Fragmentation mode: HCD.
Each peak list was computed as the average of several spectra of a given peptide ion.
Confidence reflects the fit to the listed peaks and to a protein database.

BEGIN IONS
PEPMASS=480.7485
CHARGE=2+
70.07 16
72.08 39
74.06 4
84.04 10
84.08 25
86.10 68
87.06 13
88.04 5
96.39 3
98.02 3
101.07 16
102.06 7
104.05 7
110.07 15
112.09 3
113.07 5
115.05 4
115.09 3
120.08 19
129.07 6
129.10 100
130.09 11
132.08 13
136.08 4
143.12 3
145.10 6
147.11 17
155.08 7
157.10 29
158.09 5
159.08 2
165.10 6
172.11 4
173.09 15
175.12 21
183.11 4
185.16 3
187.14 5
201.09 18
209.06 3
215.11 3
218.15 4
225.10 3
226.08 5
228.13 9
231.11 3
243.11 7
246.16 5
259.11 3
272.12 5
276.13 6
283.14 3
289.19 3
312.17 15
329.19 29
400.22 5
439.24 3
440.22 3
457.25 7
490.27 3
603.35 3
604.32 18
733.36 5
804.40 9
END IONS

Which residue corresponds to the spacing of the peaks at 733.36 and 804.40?
They sit 71.04 apart, and that matches alanine (A) (residue mass 71.04).

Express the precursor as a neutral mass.
959.482 Da, i.e. (m/z − 1.00728) × 2.

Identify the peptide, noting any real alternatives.
  GVAEFQPGR (99%)

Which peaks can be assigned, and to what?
{"70.07": "imm(P)", "72.08": "imm(V)", "84.04": "imm(E-H2O)", "101.07": "imm(Q)", "102.06": "imm(E)", "112.09": "imm(R-NH3)", "120.08": "imm(F)", "129.10": "a2", "155.08": "int PG", "157.10": "b2", "158.09": "y1-NH3", "173.09": "int AE-CO", "175.12": "y1", "201.09": "int AE", "215.11": "y2-NH3", "228.13": "b3", "276.13": "int FQ", "283.14": "int QPG", "312.17": "y3-NH3", "329.19": "y3", "439.24": "y4-H2O", "440.22": "y4-NH3", "457.25": "y4", "604.32": "y5", "733.36": "y6", "804.40": "y7"}

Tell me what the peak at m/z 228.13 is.
mz=228.13; ion=b3; description=the first 3 residues (GVA), charge 1+

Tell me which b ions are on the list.
b2 and b3.

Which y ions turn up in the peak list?
y1, y3, y4, y5, y6 and y7.